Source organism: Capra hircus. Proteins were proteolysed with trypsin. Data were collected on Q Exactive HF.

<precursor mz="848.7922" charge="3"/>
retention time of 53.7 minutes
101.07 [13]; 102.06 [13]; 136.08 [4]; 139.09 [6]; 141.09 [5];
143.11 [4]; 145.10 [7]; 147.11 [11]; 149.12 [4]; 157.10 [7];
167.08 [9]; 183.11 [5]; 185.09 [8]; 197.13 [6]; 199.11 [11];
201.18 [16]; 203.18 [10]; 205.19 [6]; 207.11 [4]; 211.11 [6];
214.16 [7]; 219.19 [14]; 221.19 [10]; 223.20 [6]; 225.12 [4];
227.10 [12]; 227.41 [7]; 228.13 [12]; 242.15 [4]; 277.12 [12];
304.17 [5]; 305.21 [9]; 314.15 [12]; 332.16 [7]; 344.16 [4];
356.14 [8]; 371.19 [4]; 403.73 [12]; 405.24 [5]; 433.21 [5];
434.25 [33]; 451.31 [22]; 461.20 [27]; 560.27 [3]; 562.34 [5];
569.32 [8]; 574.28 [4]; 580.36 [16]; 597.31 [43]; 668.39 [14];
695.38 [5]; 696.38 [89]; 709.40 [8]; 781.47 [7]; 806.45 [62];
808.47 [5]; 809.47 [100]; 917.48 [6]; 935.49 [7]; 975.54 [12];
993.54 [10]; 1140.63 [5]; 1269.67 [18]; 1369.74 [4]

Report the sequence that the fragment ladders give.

Precursor m/z 848.7922 at 3+ works out to 2543.355 Da neutral mass.

y series, C-terminal end first, starting from the mass of water plus a proton (19.018):
y1 451.31: +432.29 = K(+304.21)
y2 580.36: +129.05 = E
y3 709.40: +129.04 = E
y4 806.45: +97.05 = P
y5 935.49: +129.04 = E
Going from the last y ion to the whole peptide (MH+): 1608.87 = a gap (residues unknown)

b-ion series, N-terminus onward, starting at 1.007 (a proton):
b1 434.25: +433.24 = E with the terminal +304.21
b2 597.31: +163.06 = Y
b3 696.38: +99.07 = V
b4 809.47: +113.09 = L/I
b6 993.54: +184.07 = a gap consistent with P + S
b7 1140.63: +147.09 = F

b 1140.63 plus y 935.49 differs from the neutral mass plus two protons by 469.25 = a gap (residues unknown)

The steps fix [iTRAQ8plex]-EYVL(184.07 Da)F(469.25 Da)EPEEK[iTRAQ8plex], where a mass stands for residues that they leave open. Read L as L or I.

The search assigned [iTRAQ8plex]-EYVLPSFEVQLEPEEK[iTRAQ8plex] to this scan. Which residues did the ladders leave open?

PS accounts for the 184.07 gap (calc. 184.085).
EVQL accounts for the 469.25 gap (calc. 469.254).
The peptide's calculated mass is 2543.362 Da.

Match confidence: 99%
Annotation: 809.47 (b4); 696.38 (b3); 806.45 (y4); 597.31 (b2); 434.25 (b1); 461.20 (internal PSFE); 451.31 (y1); 580.36 (y2); 668.39 (a3); 101.07 (immonium Q); 102.06 (immonium E); 975.54 (b6-H2O); 228.13 (internal VQ); 403.73 (y4++); 314.15 (internal PSF-H2O); 227.10 (internal EP); 277.12 (internal FE); 199.11 (internal EP-CO); 993.54 (b6); 305.21 (whole tag); 167.08 (internal PS-H2O); 709.40 (y3); 185.09 (internal PS); 356.14 (internal EPE); 569.32 (a2); 332.16 (internal PSF); 157.10 (internal PS-CO); 781.47 (a4); 214.16 (internal QL-CO); 935.49 (y5); 917.48 (y5-H2O); 1140.63 (b7); 562.34 (y2-H2O); 242.15 (internal QL); 136.08 (immonium Y)